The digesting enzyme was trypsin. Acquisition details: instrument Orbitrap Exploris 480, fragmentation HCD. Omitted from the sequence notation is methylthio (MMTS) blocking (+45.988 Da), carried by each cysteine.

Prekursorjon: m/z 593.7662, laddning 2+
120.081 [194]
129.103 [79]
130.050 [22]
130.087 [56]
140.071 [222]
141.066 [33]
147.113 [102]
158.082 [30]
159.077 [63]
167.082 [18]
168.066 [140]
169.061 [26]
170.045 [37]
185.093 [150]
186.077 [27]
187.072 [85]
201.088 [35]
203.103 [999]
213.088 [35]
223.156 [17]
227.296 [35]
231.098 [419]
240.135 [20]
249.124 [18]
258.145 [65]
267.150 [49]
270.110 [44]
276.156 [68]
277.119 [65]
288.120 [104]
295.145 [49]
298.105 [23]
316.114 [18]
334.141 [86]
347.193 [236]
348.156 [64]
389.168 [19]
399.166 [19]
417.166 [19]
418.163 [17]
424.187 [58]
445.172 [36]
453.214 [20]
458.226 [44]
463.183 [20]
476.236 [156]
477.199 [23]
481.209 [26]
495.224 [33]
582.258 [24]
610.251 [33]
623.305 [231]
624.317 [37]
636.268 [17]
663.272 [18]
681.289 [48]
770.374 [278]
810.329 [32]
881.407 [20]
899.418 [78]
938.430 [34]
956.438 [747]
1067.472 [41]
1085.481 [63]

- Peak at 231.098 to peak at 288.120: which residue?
  A gap of 57.022 fits glycine (G), residue mass 57.021.

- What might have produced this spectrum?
  TEGEFFEAEK
Confidence: 0.99
Competing matches: none in contention

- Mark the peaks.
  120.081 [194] immonium F
129.103 [79] y1-H2O
130.050 [22] none
130.087 [56] y1-NH3
140.071 [222] none
141.066 [33] none
147.113 [102] y1
158.082 [30] none
159.077 [63] EG-CO internal
167.082 [18] none
168.066 [140] none
169.061 [26] EG-H2O internal
170.045 [37] none
185.093 [150] none
186.077 [27] none
187.072 [85] EG internal
201.088 [35] EA internal
203.103 [999] a2
213.088 [35] b2-H2O
223.156 [17] none
227.296 [35] none
231.098 [419] b2
240.135 [20] none
249.124 [18] EF-CO internal
258.145 [65] y2-H2O
267.150 [49] FF-CO internal
270.110 [44] b3-H2O
276.156 [68] y2
277.119 [65] EF internal
288.120 [104] b3
295.145 [49] FF internal
298.105 [23] EGE-H2O internal
316.114 [18] EGE internal
334.141 [86] GEF internal
347.193 [236] y3
348.156 [64] FEA internal
389.168 [19] a4
399.166 [19] none
417.166 [19] b4
418.163 [17] none
424.187 [58] EFF internal
445.172 [36] none
453.214 [20] none
458.226 [44] y4-H2O
463.183 [20] EGEF internal
476.236 [156] y4
477.199 [23] FEAE internal
481.209 [26] GEFF internal
495.224 [33] FFEA internal
582.258 [24] none
610.251 [33] none
623.305 [231] y5
624.317 [37] none
636.268 [17] none
663.272 [18] none
681.289 [48] none
770.374 [278] y6
810.329 [32] none
881.407 [20] y7-H2O
899.418 [78] y7
938.430 [34] y8-H2O
956.438 [747] y8
1067.472 [41] y9-H2O
1085.481 [63] y9

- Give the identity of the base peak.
  The peak at m/z 203.103 is assigned to a2, which represents the first 2 residues (TE), charge 1+, minus CO.

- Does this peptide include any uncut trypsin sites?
  None were missed.

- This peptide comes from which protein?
  Large ribosomal subunit protein eL6z (RPL6A, Q9FZ76), residues 172 to 181 (shared; other genes: 10).

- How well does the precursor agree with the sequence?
  The theoretical m/z is 593.7668, which gives an error of -1.0 ppm.